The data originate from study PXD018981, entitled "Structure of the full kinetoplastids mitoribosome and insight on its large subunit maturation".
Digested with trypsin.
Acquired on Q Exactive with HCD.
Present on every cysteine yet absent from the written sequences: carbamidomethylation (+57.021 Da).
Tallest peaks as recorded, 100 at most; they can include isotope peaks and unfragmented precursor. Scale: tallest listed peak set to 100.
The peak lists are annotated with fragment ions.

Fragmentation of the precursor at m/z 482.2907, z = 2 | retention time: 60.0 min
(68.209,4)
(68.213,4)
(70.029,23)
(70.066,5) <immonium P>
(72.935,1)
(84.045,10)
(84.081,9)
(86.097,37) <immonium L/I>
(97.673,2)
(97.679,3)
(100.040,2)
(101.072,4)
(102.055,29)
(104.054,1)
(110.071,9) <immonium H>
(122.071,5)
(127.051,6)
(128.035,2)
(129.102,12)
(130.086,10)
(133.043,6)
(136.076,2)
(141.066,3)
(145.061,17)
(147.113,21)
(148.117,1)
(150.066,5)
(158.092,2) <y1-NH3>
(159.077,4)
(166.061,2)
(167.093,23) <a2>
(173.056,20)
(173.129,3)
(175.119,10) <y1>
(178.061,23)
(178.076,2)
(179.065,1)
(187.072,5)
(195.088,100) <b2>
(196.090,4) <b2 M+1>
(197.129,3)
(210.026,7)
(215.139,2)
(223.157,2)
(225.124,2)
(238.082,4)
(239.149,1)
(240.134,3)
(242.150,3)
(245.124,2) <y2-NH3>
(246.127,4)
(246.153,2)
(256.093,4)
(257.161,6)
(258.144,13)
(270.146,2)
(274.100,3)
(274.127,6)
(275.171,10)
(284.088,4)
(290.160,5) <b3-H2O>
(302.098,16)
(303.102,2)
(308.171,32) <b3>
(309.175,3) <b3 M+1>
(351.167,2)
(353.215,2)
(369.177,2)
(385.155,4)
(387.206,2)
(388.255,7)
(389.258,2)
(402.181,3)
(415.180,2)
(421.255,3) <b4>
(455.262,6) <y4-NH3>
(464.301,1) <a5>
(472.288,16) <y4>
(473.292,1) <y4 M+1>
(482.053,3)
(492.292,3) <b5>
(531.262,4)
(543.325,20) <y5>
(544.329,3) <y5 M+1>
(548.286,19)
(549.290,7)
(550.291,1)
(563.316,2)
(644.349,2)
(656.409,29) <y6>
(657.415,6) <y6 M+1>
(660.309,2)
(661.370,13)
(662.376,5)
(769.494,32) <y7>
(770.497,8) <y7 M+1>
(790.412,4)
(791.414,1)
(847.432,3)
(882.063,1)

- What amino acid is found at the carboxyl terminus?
  Arginine (R).

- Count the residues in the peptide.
  It contains 9 residues.

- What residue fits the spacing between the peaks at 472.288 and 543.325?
  The gap comes to 71.037. The residue that fits is alanine (A), residue mass 71.037.

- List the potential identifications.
  GHLLAPLSR
Est. probability: 0.99

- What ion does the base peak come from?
  The ion at m/z 195.088 is b2, corresponding to the first 2 residues (GH), charge 1+.